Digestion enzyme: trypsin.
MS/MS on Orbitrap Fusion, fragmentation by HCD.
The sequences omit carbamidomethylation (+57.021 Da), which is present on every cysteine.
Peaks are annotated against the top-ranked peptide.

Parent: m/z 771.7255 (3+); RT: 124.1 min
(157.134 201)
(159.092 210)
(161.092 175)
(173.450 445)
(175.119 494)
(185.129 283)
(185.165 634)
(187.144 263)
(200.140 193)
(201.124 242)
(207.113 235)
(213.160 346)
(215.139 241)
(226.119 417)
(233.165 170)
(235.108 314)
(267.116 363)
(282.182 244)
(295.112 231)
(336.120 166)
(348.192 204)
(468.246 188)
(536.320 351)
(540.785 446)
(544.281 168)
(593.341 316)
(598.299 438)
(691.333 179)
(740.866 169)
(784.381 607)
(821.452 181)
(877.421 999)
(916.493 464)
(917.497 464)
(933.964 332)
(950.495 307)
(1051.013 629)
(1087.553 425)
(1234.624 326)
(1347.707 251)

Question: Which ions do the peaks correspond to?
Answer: 175.119 [y1] | 536.320 [y4] | 540.785 [y8^2] | 598.299 [y9^2] | 691.333 [y11^2] | 740.866 [y12^2] | 784.381 [y13^2] | 877.421 [y14^2] | 933.964 [y15^2] | 1051.013 [y17^2] | 213.160 [b2] | 282.182 [b3-18] | 185.165 [a2] | 207.113 [internal SF-28] | 235.108 [internal SF] | 348.192 [internal SFI] | 159.092 [Imm-W]

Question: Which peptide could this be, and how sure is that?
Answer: LVSFIWSVADDCLRDVYVR
Est. probability: 99%